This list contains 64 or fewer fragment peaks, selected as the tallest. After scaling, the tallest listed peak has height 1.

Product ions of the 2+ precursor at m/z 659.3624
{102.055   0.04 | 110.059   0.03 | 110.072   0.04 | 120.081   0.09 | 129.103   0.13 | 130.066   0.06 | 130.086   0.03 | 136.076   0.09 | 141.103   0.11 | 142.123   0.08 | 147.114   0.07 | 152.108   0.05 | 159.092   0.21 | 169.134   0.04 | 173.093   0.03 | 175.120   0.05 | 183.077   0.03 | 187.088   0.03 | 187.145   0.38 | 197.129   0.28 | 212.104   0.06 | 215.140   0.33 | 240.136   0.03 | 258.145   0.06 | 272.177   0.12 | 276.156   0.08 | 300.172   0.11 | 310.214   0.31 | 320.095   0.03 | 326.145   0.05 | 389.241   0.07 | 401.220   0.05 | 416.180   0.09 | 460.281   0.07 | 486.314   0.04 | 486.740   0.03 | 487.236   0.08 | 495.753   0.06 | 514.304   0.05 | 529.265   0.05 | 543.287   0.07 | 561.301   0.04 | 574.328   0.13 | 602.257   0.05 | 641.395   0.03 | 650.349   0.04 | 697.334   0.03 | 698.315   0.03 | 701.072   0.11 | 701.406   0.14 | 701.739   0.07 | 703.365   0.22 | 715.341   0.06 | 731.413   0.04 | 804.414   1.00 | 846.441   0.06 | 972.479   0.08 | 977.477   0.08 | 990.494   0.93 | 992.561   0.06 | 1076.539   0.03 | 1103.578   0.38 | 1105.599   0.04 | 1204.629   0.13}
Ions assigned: 147.11 = y1+, 276.16 = y2+, 389.24 = y3+, 460.28 = y4+, 574.33 = y5+, 703.37 = y6+, 804.41 = y7+, 990.49 = y8+, 495.75 = y8++, 1103.58 = y9+, 1204.63 = y10+, 215.14 = b2+, 514.30 = b4+, 129.10 = y1-H2O+, 130.09 = y1-NH3+, 258.15 = y2-H2O+, 972.48 = y8-H2O+, 487.24 = y8-NH3++, 543.29 = y9-H2O++, 197.13 = b2-H2O+, 310.21 = b3-H2O+, 187.15 = a2+, 486.31 = a4+, 650.35 = precursor-H2O++, 272.18 = int(LW-CO), 300.17 = int(LW), 401.22 = int(TLW), 416.18 = int(TENA), 102.06 = imm. E, 159.09 = imm. W
Best match: LTLWTENAIEK (0.99)
Modifications: none
Molecular formula: C60H96N14O19
Monoisotopic mass: 1316.6976 Da
Precursor error: +9.6 ppm
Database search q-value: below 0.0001
Protein match: Large ribosomal subunit protein uL4 (rpl4, P60846)
Organism: Methanococcus maripaludis
Order not fixed by the main ion series: none

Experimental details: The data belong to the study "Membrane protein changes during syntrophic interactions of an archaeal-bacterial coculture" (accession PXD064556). Species in the dataset: Nitratidesulfovibrio vulgaris str. Hildenborough and Methanococcus maripaludis S2. Recorded for this sample: material: whole cells; medium: CCMA medium, anaerobic, 37 °C; time: stationary phase. Enzyme used for proteolysis: trypsin. Spectra were acquired by HCD fragmentation; the instrument was Orbitrap Exploris 480.